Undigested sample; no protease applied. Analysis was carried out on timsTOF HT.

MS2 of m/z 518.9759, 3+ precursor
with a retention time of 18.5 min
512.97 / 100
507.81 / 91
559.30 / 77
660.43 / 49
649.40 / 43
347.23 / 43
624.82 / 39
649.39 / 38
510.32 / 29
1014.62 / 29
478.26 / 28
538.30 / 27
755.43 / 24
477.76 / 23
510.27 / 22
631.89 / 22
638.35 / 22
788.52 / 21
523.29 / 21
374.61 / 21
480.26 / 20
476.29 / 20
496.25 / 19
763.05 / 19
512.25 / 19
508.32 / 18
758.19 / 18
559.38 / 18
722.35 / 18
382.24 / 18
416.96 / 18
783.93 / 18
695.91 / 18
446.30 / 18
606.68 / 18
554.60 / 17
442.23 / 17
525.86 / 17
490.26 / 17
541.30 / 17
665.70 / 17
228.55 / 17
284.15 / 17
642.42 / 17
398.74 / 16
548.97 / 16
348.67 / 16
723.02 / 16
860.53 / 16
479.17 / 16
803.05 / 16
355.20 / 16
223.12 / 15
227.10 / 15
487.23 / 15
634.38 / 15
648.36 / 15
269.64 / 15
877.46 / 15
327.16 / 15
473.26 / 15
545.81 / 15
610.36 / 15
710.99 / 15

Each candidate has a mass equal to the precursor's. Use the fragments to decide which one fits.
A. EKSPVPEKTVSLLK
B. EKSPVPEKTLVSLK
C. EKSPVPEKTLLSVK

The peptide is EKSPVPEKTLVSLK (B). b and y ions matched: 10 for A, 12 for B and 10 for C.

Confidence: 99%
Peak assignments:
- 512.97: precursor-H2O^3
- 507.81: y9^2
- 660.43: y6
- 347.23: y3
- 649.39: y12^2
- 1014.62: y9
- 638.35: b6
- 788.52: y7
- 523.29: b5-H2O
- 559.38: y5
- 695.91: b13-H2O^2
- 446.30: y4
- 442.23: b4
- 490.26: b9-NH3^2
- 541.30: b5
- 642.42: y6-H2O
- 648.36: b12^2
- 877.46: b8-H2O
- 327.16: b3-H2O
- 610.36: a6